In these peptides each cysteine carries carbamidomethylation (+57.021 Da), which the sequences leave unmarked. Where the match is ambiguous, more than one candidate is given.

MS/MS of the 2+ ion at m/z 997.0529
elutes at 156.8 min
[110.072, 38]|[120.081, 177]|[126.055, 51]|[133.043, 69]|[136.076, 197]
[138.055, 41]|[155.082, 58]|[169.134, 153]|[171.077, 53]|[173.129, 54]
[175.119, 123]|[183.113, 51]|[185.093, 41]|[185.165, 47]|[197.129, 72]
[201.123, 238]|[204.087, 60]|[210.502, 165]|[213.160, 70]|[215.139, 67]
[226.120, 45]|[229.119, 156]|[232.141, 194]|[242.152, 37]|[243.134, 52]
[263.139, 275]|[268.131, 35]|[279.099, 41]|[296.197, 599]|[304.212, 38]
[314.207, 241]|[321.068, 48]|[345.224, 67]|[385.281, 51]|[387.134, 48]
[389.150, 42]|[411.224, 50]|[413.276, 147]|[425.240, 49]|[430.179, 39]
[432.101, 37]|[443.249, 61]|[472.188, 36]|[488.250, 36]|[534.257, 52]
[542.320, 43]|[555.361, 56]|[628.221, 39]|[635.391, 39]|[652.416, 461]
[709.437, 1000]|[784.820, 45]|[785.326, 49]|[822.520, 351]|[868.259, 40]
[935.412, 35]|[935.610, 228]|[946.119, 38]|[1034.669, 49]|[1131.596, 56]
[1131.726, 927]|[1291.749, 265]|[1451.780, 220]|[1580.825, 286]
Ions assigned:
133.043 → C(cam) immonium
155.082 → internal GP
169.134 → internal PV-CO
173.129 → a2
175.119 → y1
183.113 → b2-H2O
185.165 → internal IV-CO
197.129 → internal PV
201.123 → b2
213.160 → internal IV
215.139 → internal TI
229.119 → internal VE
232.141 → y2
296.197 → b3-H2O
314.207 → b3
321.068 → internal CC
345.224 → y3
385.281 → a4
389.150 → internal VEC
413.276 → b4
443.249 → internal TIVE
542.320 → b5
555.361 → y5
635.391 → y6-NH3
652.416 → y6
709.437 → y7
822.520 → y8
935.610 → y9
1034.669 → y10
1131.726 → y11
1291.749 → y12
1451.780 → y13
1580.825 → y14
Best candidate: VTIVECCPVLLGPPLLGR (99%)
PTMs: only the fixed ones; Share of listed intensity explained: 77%; Cleavages seen: 15 of 17; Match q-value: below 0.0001; Observed mass: 1992.091 Da; Cleavage: one end was not made by the enzyme; Residues the ladder does not order: V1-T2, P14-L15

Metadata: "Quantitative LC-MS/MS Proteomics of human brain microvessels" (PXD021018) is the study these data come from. This one is from Homo sapiens. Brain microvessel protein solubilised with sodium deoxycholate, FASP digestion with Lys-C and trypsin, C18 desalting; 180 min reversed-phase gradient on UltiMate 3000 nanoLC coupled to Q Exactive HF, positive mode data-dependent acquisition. Sample conditions: material: brain microvessels; extract: tryptic peptides (FASP). Protein digestion was performed with trypsin. Instrument: Q Exactive HF; fragmentation: HCD.